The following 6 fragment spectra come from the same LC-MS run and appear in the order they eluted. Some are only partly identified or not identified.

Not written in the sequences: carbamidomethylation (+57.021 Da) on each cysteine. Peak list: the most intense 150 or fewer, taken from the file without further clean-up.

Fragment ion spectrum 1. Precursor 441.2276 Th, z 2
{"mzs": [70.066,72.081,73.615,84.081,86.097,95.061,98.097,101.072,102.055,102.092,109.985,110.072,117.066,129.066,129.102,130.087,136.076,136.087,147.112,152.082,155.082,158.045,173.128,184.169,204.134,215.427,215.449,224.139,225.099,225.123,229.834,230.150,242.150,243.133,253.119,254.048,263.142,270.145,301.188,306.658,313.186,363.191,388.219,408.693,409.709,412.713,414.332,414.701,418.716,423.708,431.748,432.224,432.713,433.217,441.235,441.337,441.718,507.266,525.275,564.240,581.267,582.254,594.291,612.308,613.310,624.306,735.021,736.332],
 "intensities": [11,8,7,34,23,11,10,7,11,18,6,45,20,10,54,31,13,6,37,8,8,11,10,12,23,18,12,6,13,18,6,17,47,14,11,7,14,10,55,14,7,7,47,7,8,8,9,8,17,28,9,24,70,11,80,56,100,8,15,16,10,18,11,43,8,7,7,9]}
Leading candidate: TPASHSPGK
Estimated probability: 0.99
Annotated peaks:
mz,ion
147.112,y1 +K
204.134,y2 +G
301.188,y3 +P
388.219,y4 +S
525.275,y5 +H
263.142,y5++
612.308,y6 +S
306.658,y6++
270.145,b3 +TPA
581.267,b6 +SHS
129.102,y1-H2O
130.087,y1-NH3
507.266,y5-H2O
242.150,a3
432.224,parent-H2O++
432.713,parent-NH3++
155.082,internal PG
225.099,internal SH
70.066,imm(P)
84.081,imm(K-NH3)
110.072,imm(H)
433.217,parent-NH3++ isotope
613.310,y6 isotope

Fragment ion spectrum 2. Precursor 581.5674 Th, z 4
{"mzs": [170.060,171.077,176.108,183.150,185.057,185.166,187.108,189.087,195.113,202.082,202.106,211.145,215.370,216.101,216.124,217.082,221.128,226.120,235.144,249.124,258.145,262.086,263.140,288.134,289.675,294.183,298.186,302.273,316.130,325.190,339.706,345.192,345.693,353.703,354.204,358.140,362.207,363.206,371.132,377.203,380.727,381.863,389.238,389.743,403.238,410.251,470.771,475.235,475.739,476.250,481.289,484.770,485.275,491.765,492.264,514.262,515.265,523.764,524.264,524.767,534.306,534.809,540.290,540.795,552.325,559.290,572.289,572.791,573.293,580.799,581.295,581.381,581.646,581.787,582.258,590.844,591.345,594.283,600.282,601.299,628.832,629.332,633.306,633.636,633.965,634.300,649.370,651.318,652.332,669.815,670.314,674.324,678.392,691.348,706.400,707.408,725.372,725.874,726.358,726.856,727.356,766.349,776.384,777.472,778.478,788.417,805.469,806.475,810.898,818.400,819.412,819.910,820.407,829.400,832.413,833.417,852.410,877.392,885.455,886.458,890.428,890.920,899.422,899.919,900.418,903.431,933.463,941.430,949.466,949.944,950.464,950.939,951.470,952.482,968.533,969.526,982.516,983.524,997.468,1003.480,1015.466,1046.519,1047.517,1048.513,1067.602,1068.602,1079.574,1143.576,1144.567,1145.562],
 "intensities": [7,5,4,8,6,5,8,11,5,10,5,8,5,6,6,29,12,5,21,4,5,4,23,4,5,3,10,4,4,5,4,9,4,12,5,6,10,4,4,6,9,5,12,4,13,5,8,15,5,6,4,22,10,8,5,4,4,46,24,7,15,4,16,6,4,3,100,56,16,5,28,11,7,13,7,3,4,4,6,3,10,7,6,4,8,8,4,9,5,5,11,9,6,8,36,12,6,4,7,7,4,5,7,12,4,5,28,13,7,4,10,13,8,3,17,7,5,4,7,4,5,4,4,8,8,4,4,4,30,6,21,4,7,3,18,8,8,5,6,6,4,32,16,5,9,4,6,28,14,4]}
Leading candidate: GPVRAPQVYVLPPPAEEM(ox)TKK
Estimated probability: 0.99
Annotated peaks:
mz,ion
652.332,y5
852.410,y7 +AE
949.466,y8 +P
475.235,y8++
1046.519,y9 +P
523.764,y9++
1143.576,y10 +P
572.289,y10++
381.863,y10+++
628.832,y11++ +L
410.251,b4
481.289,b5 +A
289.675,b6++ +P
706.400,b7 +Q
353.703,b7++
805.469,b8 +V
403.238,b8++
968.533,b9 +Y
484.770,b9++
1067.602,b10 +V
534.306,b10++
590.844,b11++ +L
788.417,y7-CH4SO
982.516,y9-CH4SO
491.765,y9-CH4SO++
1079.574,y10-CH4SO
540.290,y10-CH4SO++
345.192,b7-NH3++
777.472,a8
183.150,internal LP-CO
195.113,internal PP
211.145,internal LP
226.120,internal PQ
235.144,internal VY-CO
263.140,internal VY
325.190,internal PQV
362.207,internal VYV
363.206,internal PPPA
345.693,b7-NH3++ isotope
354.204,b7++ isotope
475.739,y8++ isotope
485.275,b9++ isotope
492.264,y9-CH4SO++ isotope
524.264,y9++ isotope
524.767,y9++ 2nd isotope
534.809,b10++ isotope
540.795,y10-CH4SO++ isotope
572.791,y10++ isotope
573.293,y10++ 2nd isotope
591.345,b11++ isotope
629.332,y11++ isotope
707.408,b7 isotope
778.478,a8 isotope
806.475,b8 isotope
950.464,y8 isotope
951.470,y8 2nd isotope
952.482,y8 3rd isotope
983.524,y9-CH4SO isotope
1047.517,y9 isotope
1048.513,y9 2nd isotope
1068.602,b10 isotope

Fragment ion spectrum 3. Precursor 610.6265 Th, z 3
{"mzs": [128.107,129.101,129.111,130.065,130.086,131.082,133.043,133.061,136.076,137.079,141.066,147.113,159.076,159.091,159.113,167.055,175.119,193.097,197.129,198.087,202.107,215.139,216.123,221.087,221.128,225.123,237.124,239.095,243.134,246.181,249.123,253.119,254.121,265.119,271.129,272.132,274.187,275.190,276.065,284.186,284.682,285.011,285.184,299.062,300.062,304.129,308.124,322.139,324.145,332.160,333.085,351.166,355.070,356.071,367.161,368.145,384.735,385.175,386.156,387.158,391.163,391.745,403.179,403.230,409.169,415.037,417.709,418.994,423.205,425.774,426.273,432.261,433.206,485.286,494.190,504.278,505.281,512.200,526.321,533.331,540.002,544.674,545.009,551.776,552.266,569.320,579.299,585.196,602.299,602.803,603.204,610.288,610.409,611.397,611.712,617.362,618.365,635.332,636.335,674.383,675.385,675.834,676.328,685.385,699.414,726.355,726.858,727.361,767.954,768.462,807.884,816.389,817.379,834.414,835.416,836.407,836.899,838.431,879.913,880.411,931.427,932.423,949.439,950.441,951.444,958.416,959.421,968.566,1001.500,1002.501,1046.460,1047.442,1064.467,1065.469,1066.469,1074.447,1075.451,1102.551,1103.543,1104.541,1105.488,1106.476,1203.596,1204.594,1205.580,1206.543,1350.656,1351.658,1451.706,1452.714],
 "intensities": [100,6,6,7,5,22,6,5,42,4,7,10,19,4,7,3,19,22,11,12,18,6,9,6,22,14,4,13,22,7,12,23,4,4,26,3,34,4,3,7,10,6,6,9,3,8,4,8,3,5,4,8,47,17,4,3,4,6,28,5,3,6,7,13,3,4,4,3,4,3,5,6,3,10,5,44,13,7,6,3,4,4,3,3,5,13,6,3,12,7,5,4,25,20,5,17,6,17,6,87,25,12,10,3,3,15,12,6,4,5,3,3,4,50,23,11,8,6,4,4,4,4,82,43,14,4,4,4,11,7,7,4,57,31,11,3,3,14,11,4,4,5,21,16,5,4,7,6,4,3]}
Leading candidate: ASGYTLTSYWMHWVK
Estimated probability: 0.99
Annotated peaks:
mz,ion
147.113,y1 +K
246.181,y2 +V
432.261,y3 +W
569.320,y4 +H
1350.656,y10
675.834,y10++
1451.706,y11 +T
726.355,y11++
807.884,y12++ +Y
836.407,y13++ +G
879.913,y14++ +S
159.076,b2 +AS
129.101,y1-H2O
130.086,y1-NH3
141.066,b2-H2O
198.087,b3-H2O
676.328,b7-H2O
131.082,a2
136.076,imm(Y)
159.091,imm(W)
137.079,imm(Y) isotope
726.858,y11++ isotope
727.361,y11++ 2nd isotope
880.411,y14++ isotope
1351.658,y10 isotope
1452.714,y11 isotope

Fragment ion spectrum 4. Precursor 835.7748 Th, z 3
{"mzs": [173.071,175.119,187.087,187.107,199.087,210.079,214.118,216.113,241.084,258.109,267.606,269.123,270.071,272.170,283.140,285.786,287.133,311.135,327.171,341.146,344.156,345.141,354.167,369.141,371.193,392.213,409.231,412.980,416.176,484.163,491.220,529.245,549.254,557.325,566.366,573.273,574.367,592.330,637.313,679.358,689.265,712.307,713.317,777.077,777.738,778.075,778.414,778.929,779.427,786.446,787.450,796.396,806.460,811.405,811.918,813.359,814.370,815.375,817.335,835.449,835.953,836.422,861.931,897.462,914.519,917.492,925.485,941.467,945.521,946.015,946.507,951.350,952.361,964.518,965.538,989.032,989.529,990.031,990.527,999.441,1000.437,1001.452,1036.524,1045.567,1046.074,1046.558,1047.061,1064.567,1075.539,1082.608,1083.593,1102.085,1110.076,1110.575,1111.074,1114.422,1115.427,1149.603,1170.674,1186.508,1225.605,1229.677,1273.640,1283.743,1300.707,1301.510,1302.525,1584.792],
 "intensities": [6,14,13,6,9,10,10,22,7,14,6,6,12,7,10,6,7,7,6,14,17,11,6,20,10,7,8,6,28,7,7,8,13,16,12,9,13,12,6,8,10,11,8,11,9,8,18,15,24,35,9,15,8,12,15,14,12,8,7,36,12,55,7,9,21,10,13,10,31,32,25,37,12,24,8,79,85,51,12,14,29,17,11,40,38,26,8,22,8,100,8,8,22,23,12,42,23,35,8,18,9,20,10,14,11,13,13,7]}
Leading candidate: ASQEISGYLSWLQQKPDGTIKR
Estimated probability: 0.90
Annotated peaks:
mz,ion
175.119,y1 +R
574.367,y5
786.446,y7 +PD
1170.674,y10 +QQK
1283.743,y11 +L
778.929,y13++ +SW
945.521,y16++ +GYL
989.032,y17++ +S
1045.567,y18++ +I
1110.076,y19++ +E
287.133,b3 +ASQ
416.176,b4 +E
269.123,b3-H2O
1036.524,b19-H2O++
345.141,internal SQE
371.193,internal QEI
779.427,y13++ isotope
787.450,y7 isotope
946.015,y16++ isotope
989.529,y17++ isotope
990.031,y17++ 2nd isotope
990.527,y17++ 3rd isotope
1046.074,y18++ isotope
1110.575,y19++ isotope
1111.074,y19++ 2nd isotope

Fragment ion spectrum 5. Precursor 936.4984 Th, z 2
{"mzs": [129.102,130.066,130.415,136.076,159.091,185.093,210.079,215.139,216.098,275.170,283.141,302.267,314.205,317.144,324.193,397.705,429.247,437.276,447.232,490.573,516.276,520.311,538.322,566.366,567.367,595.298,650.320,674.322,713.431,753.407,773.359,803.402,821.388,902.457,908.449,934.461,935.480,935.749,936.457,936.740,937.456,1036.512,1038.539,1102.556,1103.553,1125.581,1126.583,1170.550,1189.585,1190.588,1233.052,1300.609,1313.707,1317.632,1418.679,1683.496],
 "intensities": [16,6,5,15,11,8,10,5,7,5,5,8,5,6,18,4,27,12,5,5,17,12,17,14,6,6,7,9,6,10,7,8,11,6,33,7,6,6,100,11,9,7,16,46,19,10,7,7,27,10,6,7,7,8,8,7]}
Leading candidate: QIVLTQSPAIM(ox)SASPGQK
Estimated probability: 0.99
Annotated peaks:
mz,ion
275.170,y2 +QK
429.247,y4 +PG
516.276,y5 +S
821.388,y8 +M(ox)SA
934.461,y9 +I
1102.556,y11 +PA
1189.585,y12 +S
595.298,y12++
1317.632,y13 +Q
1418.679,y14 +T
129.102,y1-H2O
1125.581,y12-CH4SO
1300.609,y13-NH3
650.320,y13-H2O++
324.193,b3-NH3
437.276,b4-NH3
538.322,b5-NH3
753.407,b7-NH3
185.093,internal SP
215.139,internal LT
216.098,internal QS
283.141,internal PGQ
314.205,internal VLT
317.144,internal TQS
1103.553,y11 isotope
1126.583,y12-CH4SO isotope
1190.588,y12 isotope

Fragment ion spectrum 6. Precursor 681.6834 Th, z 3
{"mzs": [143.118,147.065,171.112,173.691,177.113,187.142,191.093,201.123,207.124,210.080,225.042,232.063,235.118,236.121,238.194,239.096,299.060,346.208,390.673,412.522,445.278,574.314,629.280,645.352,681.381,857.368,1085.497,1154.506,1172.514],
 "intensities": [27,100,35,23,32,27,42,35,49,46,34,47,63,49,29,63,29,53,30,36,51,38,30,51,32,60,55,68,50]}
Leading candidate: unidentified

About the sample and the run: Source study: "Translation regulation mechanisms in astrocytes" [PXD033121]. The sample material stems from Mus musculus. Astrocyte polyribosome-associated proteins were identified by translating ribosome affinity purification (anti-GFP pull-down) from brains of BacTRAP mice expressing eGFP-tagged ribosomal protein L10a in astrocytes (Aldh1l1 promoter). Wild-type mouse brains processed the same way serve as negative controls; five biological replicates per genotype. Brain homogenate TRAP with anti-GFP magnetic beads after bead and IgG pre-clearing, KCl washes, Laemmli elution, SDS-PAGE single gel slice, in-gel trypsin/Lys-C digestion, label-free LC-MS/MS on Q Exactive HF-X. The peptides come from proteins digested with trypsin. Precursor fragmentation: HCD.